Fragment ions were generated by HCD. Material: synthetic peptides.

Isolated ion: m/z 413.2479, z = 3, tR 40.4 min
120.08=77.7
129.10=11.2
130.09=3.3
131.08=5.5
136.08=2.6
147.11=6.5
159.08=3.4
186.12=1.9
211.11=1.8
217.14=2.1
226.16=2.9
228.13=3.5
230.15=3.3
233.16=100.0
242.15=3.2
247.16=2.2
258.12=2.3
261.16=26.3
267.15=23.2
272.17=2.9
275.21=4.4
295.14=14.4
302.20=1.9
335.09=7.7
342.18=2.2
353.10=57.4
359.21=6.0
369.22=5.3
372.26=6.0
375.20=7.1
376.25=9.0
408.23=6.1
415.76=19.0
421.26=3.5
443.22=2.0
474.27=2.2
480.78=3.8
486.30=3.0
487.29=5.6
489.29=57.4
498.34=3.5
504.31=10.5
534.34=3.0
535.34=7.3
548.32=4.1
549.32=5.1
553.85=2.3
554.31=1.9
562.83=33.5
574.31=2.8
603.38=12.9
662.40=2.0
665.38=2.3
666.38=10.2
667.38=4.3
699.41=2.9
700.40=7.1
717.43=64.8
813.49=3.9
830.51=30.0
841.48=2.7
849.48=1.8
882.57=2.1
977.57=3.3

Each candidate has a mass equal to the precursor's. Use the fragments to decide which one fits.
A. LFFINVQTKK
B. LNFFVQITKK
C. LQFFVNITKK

A; LFFINVQTKK. The number of matched b and y ions is 15 for A, 6 for B and 7 for C.

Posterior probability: 99%
Assigned peaks:
mz,ion
120.08,imm(F)
129.10,y1-H2O
130.09,y1-NH3
147.11,y1
228.13,IN internal
230.15,TK internal
233.16,a2
261.16,b2
267.15,FF-CO internal
275.21,y2
295.14,FF internal
302.20,y5(2+)
342.18,NVQ internal
359.21,y6(2+)
375.20,FIN internal
376.25,y3
408.23,b3
415.76,y7(2+)
443.22,NVQT internal
474.27,FINV internal
480.78,y8-NH3(2+)
486.30,y4-H2O
487.29,y4-NH3
489.29,y8(2+)
504.31,y4
554.31,y9-NH3(2+)
562.83,y9(2+)
603.38,y5
699.41,y6-H2O
700.40,y6-NH3
717.43,y6
813.49,y7-NH3
830.51,y7
977.57,y8